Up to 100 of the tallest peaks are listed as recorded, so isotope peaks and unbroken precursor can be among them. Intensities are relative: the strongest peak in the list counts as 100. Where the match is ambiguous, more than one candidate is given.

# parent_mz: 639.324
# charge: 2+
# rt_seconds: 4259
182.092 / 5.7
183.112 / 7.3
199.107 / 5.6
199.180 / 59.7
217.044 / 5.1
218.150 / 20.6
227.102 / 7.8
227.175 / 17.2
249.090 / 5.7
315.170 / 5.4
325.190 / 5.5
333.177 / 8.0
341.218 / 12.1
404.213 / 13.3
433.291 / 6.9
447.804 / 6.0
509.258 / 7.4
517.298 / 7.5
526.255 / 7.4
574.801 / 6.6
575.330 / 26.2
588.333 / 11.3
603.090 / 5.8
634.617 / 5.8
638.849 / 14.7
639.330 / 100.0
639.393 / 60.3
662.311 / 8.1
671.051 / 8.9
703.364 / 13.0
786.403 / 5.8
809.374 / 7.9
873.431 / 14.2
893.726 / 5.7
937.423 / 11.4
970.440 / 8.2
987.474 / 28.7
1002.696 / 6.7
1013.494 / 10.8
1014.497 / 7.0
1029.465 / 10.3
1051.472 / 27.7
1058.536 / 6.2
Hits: {"IINSM[+15.9949]DALADAK": 0.99}
Mods: oxidation on M5
Formula: C53H92N14O20S
Monoisotopic mass: 1276.6333 Da
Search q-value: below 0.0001
Organism: Chlorobaculum tepidum
Fragment matches: 199.180 (a(2)), 218.150 (y(2)), 227.175 (b(2)), 333.177 (y(3)), 341.218 (b(3)), 404.213 (y(4)), 517.298 (y(5)), 588.333 (y(6)), 703.364 (y(7)), 786.403 (y(8)-CH4SO), 873.431 (y(9)-CH4SO), 937.423 (y(9)), 987.474 (y(10)-CH4SO), 1051.472 (y(10))

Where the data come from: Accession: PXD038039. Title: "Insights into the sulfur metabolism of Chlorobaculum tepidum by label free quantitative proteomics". The sample analysed here came from Chlorobaculum tepidum TLS. The sample: material: whole cell lysate; time: 40 hours post incubation. enzyme=trypsin. MS/MS fragmentation: HCD.